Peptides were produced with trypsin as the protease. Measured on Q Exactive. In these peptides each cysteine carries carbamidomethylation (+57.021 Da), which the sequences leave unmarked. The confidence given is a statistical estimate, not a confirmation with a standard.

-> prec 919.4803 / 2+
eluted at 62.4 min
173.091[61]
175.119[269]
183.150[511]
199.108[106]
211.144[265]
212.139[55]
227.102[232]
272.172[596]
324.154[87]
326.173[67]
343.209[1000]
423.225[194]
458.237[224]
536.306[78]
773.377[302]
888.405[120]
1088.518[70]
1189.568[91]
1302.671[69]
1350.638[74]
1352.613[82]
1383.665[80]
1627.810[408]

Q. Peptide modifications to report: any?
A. Yes; deamidation on N10.

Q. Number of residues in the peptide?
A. Number of residues: 17.

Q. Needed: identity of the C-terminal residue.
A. The residue is arginine (R).

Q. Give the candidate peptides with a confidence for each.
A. IPPEVLTSLN(deam)SIDDPAR [firm]

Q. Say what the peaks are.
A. 175.119: y1 | 343.209: y3 | 458.237: y4 | 773.377: y7 | 888.405: y8 | 1088.518: y10 | 1189.568: y11 | 1302.671: y12 | 1627.810: y15 | 211.144: b2 | 536.306: b5 | 183.150: a2 | 199.108: internal PE-CO | 227.102: internal PE | 324.154: internal PPE | 326.173: internal PEV | 423.225: internal PPEV

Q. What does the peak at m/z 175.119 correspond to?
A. The ion at m/z 175.119 is y1, corresponding to the last residue (R), charge 1+.